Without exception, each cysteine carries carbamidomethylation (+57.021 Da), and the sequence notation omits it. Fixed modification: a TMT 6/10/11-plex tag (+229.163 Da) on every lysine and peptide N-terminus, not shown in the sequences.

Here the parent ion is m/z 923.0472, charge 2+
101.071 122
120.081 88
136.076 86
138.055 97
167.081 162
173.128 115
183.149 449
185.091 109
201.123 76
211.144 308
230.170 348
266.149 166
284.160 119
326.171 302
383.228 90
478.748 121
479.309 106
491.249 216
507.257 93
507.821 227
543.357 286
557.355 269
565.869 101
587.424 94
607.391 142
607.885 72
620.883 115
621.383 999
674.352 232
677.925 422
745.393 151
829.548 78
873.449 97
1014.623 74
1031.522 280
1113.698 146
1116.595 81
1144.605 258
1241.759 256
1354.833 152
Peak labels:
y4 491.249
b1 587.424
b3 829.548
b5 1014.623
b6 1113.698
b6²⁺ 557.355
b7 1241.759
b7²⁺ 621.383
b8 1354.833
b8²⁺ 677.925
int. PLD 326.171
immonium Q 101.071
immonium F 120.081
tag ion 230.170
Candidates:
1. KLEQGVQLPLDF - 99%
Calculated monoisotopic mass: 1844.0813 Da; Intensity explained: 46%; Backbone bonds with an ion: 6 of 11; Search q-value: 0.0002; Observed mass: 1844.080 Da

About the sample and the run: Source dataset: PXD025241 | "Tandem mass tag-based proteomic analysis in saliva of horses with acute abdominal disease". Organism(s): Equus caballus. The sample: material: saliva; mixed conditions: acute abdominal disease and healthy horses with pooled internal standard. Protease: trypsin. Spectrometer: Q Exactive Plus.